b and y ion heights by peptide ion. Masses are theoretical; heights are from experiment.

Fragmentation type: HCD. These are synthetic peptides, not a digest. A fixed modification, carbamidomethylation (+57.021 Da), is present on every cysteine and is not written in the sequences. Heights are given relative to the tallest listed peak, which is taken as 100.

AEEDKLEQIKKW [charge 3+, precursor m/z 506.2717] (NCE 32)
201.087:68 = b2
205.097:35 = y1
287.689:2 = y4^2+
330.130:3 = b3
333.192:61 = y2
351.719:4 = y5^2+
416.240:3 = y6^2+
445.157:3 = b4
461.287:27 = y3
472.782:6 = y7^2+
536.829:30 = y8^2+
574.371:13 = y4
594.343:46 = y9^2+
656.859:3 = b11^2+
658.864:100 = y10^2+
686.336:5 = b6
702.430:11 = y5
723.385:41 = y11^2+
815.378:5 = b7
831.472:18 = y6
943.437:3 = b8
944.556:14 = y7
1056.521:3 = b9
1072.651:2 = y8

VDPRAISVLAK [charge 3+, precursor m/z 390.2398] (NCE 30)
147.113:16 = y1
215.103:12 = b2
218.150:19 = y2
331.234:7 = y3
429.282:1 = y8^2+
430.302:1 = y4
477.808:100 = y9^2+
517.334:4 = y5
535.322:1 = y10^2+
701.456:1 = y7
739.410:2 = b7

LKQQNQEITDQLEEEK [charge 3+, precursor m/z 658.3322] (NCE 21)
147.113:5 = y1
242.186:11 = b2
276.155:6 = y2
306.677:1 = b5^2+
370.245:2 = b3
370.706:3 = b6^2+
388.195:4 = y6^2+
405.198:8 = y3
435.227:41 = b7^2+
445.709:5 = y7^2+
491.769:32 = b8^2+
496.233:24 = y8^2+
498.303:6 = b4
534.241:20 = y4
542.293:21 = b9^2+
552.775:10 = y9^2+
599.807:14 = b10^2+
612.346:5 = b5
647.325:25 = y5
663.836:16 = b11^2+
681.325:4 = y11^2+
720.378:11 = b12^2+
738.347:8 = y12^2+
740.405:4 = b6
775.383:15 = y6
784.899:6 = b13^2+
802.376:2 = y13^2+
849.421:3 = b14^2+
866.405:9 = y14^2+
869.448:34 = b7
890.410:38 = y7
913.942:5 = b15^2+
930.453:5 = y15^2+
982.532:16 = b8
991.458:100 = y8
1083.579:1 = b9
1104.542:23 = y9
1233.584:6 = y10

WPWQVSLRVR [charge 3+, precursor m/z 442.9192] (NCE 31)
175.119:19 = y1
274.187:3 = y2
284.139:9 = b2
365.240:12 = y6^2+
429.269:57 = y7^2+
522.309:49 = y8^2+
570.835:100 = y9^2+
630.405:4 = y5
729.473:3 = y6
857.532:4 = y7

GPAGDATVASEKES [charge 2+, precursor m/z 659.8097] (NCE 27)
106.050:4 = y1
155.081:75 = b2
226.119:69 = b3
235.092:13 = y2
283.140:26 = b4
363.187:44 = y3
398.167:63 = b5
469.204:29 = b6
492.230:23 = y4
542.767:3 = b12^2+
570.252:21 = b7
579.262:65 = y5
582.773:2 = y12^2+
607.288:89 = b13^2+
631.299:43 = y13^2+
650.299:100 = y6
669.320:33 = b8
740.357:19 = b9
749.368:46 = y7
827.389:8 = b10
850.415:59 = y8
921.452:51 = y9
956.432:18 = b11
1036.479:25 = y10
1084.527:16 = b12
1093.501:76 = y11
1164.538:51 = y12

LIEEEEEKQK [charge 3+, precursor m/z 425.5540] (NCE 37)
147.113:73 = y1
227.175:36 = b2
266.658:4 = y4^2+
275.171:85 = y2
356.218:4 = b3
395.701:9 = y6^2+
403.266:100 = y3
460.222:8 = y7^2+
485.261:3 = b4
524.743:9 = y8^2+
532.309:79 = y4
661.352:75 = y5
790.394:76 = y6
919.437:47 = y7
1048.479:34 = y8

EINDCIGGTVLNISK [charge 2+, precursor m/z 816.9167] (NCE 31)
147.113:5 = y1
234.145:30 = y2
243.134:11 = b2
347.229:12 = y3
357.177:4 = b3
461.272:27 = y4
472.204:8 = b4
574.356:22 = y5
581.318:2 = y11^2+
632.234:6 = b5
673.424:8 = y6
745.319:1 = b6
774.472:6 = y7
831.493:17 = y8
859.361:1 = b8
888.515:100 = y9
960.409:1 = b9
1001.599:25 = y10
1161.630:13 = y11
1276.657:10 = y12
1286.604:1 = b12
1390.699:8 = y13

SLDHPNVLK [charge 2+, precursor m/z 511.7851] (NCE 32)
147.113:74 = y1
201.123:33 = b2
260.197:29 = y2
285.684:1 = y5^2+
316.150:12 = b3
332.656:6 = b6^2+
354.214:35 = y6^2+
359.265:7 = y3
382.190:5 = b7^2+
411.727:36 = y7^2+
438.732:1 = b8^2+
453.209:43 = b4
468.269:14 = y8^2+
473.308:8 = y4
550.262:2 = b5
570.361:100 = y5
664.305:29 = b6
707.420:20 = y6
763.373:61 = b7
822.447:32 = y7
876.457:19 = b8
935.531:1 = y8

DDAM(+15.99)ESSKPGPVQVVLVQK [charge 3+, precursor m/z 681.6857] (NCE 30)
147.113:45 = y1
231.061:57 = b2
244.166:14 = y4^2+
275.171:29 = y2
302.098:81 = b3
374.240:16 = y3
449.134:36 = b4
487.324:23 = y4
505.324:9 = y9^2+
582.361:50 = y11^2+
586.392:29 = y5
646.408:20 = y12^2+
685.461:21 = y6
689.924:29 = y13^2+
733.440:79 = y14^2+
797.962:100 = y15^2+
813.519:26 = y7
871.479:30 = y16^2+
884.943:14 = b17^2+
906.998:8 = y17^2+
1163.715:63 = y11

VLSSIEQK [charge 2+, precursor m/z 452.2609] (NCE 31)
147.113:5 = y1
213.160:21 = b2
259.153:1 = y4^2+
275.171:19 = y2
300.192:2 = b3
404.214:10 = y3
517.298:7 = y4
604.330:12 = y5
691.362:100 = y6
804.446:21 = y7

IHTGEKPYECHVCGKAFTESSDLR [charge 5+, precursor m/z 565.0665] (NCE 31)
175.119:9 = y1
251.150:60 = b2
288.203:100 = y2
352.198:6 = b3
382.208:3 = b7^2+
403.230:10 = y3
409.219:4 = b4
451.540:5 = b11^3+
490.262:21 = y4
513.249:4 = y9^2+
536.260:8 = y14^3+
538.262:14 = b5
577.294:54 = y5
577.296:54 = y10^2+
589.603:5 = y15^3+
605.807:6 = y11^2+
676.806:10 = b11^2+
685.822:18 = y12^2+
706.337:29 = y6
719.323:19 = y18^3+
735.356:11 = y13^2+
807.384:14 = y7